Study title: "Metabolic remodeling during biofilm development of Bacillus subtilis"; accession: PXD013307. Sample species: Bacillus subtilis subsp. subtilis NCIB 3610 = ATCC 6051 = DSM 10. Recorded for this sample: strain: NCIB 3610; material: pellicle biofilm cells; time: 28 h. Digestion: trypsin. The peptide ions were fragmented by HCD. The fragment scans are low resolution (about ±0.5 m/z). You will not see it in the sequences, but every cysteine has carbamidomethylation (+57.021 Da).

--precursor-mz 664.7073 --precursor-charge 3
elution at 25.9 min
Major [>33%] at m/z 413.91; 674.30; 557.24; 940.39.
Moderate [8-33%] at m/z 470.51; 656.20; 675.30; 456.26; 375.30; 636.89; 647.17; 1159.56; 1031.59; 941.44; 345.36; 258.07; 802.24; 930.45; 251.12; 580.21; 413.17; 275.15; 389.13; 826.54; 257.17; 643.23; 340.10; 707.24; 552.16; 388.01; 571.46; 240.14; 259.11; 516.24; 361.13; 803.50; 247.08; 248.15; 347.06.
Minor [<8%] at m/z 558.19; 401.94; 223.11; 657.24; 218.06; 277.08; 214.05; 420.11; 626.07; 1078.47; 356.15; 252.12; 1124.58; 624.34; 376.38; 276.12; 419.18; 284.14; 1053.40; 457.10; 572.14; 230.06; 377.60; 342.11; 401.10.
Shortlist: {"HHVLSHDIIPASKPIAEK": "90%"}
Modifications: none | Elemental formula: C90H146N26O25 | Bonds covered: 5 of 17 | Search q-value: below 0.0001 | Protein match: Uncharacterized HTH-type transcriptional regulator YurK (yurK, O32152) | Order not shown by the fragments: V3-D7, P10-K13, P14-I15, A16-K18
Labelled peaks:
mz,ion
247.08,a2
257.17,b2-H2O
258.07,y2-H2O or b2-NH3
275.15,b2
347.06,y3
413.91,b7^2
470.51,b8^2 or y9^2
557.24,y5
558.19,y5 13C
826.54,b7 or y8-NH3
940.39,y9
941.44,y9 13C